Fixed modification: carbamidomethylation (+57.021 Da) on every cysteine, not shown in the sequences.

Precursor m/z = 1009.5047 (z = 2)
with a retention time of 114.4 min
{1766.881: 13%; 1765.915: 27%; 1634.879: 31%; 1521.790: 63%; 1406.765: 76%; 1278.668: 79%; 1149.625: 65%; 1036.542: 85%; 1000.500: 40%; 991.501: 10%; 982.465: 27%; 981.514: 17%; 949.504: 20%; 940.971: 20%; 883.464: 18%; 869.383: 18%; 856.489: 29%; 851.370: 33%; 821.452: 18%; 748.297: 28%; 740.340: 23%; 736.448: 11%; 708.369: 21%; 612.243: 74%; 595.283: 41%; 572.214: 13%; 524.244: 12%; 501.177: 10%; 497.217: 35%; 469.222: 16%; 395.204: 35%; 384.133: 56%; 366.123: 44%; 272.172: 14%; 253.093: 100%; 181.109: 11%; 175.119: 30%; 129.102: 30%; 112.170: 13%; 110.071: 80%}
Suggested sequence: HDMLDKEISQLIAEGYR
Probability: 0.99
Modified residues: none
Theoretical neutral mass: 2016.9939 Da
Explained intensity: 86%
Backbone bonds with an ion: 15 of 16
Organism: Mus musculus
Observed mass: 2016.995 Da
Assignments: imm(H) = 110.071; y1 = 175.119; b2 = 253.093; b3-H2O = 366.123; b3 = 384.133; y3 = 395.204; a4 = 469.222; b4 = 497.217; y4 = 524.244; y5 = 595.283; b5 = 612.243; y6 = 708.369; b6 = 740.340; y7 = 821.452; b7-H2O = 851.370; b7 = 869.383; y15++ = 883.464; y16++ = 940.971; y8 = 949.504; b8 = 982.465; precursor-H2O++ = 1000.500; y9 = 1036.542; y10 = 1149.625; y11 = 1278.668; y12 = 1406.765; y13 = 1521.790; y14 = 1634.879; y15 = 1765.915

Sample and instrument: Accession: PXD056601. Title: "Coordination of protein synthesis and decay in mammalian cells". The sample originates from Mus musculus. Proteolytic enzyme: trypsin. MS/MS on Orbitrap Exploris 480, fragmentation by HCD.